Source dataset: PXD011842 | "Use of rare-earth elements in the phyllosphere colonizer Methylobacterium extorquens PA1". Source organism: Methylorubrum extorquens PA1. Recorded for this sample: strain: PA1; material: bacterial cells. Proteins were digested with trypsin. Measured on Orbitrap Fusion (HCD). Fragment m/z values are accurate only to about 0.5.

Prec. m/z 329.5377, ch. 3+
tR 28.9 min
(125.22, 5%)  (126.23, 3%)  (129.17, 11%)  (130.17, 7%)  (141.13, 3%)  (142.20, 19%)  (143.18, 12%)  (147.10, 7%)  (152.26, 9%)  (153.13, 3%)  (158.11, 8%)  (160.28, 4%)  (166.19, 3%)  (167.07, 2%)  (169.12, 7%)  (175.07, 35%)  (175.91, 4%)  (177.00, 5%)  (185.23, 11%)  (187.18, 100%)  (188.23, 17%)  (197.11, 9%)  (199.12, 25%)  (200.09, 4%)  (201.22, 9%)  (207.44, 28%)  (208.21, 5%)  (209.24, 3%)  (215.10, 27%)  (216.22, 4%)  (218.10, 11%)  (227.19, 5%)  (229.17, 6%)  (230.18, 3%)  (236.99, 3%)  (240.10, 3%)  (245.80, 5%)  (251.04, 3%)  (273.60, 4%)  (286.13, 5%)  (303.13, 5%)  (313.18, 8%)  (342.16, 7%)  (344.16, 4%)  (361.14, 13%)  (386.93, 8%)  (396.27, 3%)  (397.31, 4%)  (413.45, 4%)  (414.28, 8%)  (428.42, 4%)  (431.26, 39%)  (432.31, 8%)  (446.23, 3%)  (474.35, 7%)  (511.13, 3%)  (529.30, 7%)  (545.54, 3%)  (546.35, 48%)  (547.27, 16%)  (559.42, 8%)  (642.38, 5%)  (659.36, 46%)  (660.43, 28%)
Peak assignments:
  152.26 y2++
  158.11 y1-NH3
  175.07 y1
  187.18 a2
  197.11 b2-H2O
  215.10 b2
  273.60 y4++
  303.13 y2
  386.93 y6++
  431.26 y3
  432.31 y3 isotope
  546.35 y4
  547.27 y4 isotope
  659.36 y5
Top candidate: LTLLDQKR - 99%
Modifications: none; Elemental formula: C43H79N13O13; Mass error: -0.8 ppm; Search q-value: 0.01; Protein match: Cobaltochelatase subunit CobS (cobS, A0A1S1NV46); Order not fixed by the main ion series: L1-T2